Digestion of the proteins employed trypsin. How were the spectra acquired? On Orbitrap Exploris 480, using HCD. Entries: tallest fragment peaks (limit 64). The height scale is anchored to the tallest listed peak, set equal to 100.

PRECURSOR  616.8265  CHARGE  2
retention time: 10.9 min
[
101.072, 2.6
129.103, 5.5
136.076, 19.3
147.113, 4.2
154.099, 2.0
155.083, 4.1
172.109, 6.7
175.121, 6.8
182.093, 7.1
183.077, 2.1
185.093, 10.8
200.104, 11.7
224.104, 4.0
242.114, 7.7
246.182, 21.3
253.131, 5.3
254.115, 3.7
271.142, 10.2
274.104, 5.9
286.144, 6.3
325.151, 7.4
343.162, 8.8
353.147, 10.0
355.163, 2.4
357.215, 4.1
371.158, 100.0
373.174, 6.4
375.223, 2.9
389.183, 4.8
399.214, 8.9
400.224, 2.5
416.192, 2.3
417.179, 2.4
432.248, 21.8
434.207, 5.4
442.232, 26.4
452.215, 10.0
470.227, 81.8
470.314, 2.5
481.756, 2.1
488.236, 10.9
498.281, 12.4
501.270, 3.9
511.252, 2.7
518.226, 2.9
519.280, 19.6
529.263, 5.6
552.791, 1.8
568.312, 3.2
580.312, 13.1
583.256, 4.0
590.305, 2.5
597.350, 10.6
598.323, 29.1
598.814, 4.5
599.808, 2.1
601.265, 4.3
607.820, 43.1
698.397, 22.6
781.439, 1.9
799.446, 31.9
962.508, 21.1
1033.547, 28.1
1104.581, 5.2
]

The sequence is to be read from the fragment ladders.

The precursor at m/z 616.8265, charge 2+, has a neutral mass of 1231.638 Da.

y series (read from the C-terminus; start 19.018, water plus a proton):
y1 175.121: +156.103 = R
y3 399.214: +224.093 = tentatively H + S, order unknown
y4 498.281: +99.067 = V
y5 597.350: +99.069 = V
y6 698.397: +101.047 = T
y7 799.446: +101.049 = T
y8 962.508: +163.062 = Y
y9 1033.547: +71.039 = A
y10 1104.581: +71.034 = A
Final y -> MH+: 128.06 = Q

b series from the N-terminal end, starting value H+ (1.007):
b2 200.104: +199.097 = tentatively A + Q, order unknown
b3 271.142: +71.038 = A
b4 434.207: +163.065 = Y

Together the steps give QAAYTTVV<224.093>R, with each open stretch written as its mass.

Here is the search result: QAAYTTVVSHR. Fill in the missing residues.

SH accounts for the 224.093 gap (calc. 224.091).
Total: 1231.631 Da calculated, 1231.638 Da from the precursor.

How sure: 99%
Peak annotations:
mz,ion
175.121,y1
399.214,y3
498.281,y4
597.350,y5
698.397,y6
799.446,y7
400.224,y7²⁺
962.508,y8
481.756,y8²⁺
1033.547,y9
1104.581,y10
552.791,y10²⁺
200.104,b2
271.142,b3
434.207,b4
781.439,y7-H2O
182.093,b2-H2O
183.077,b2-NH3
253.131,b3-H2O
254.115,b3-NH3
416.192,b4-H2O
417.179,b4-NH3
518.226,b5-NH3
101.072,a1
172.109,a2
607.820,prec-H2O²⁺
136.076,Y immonium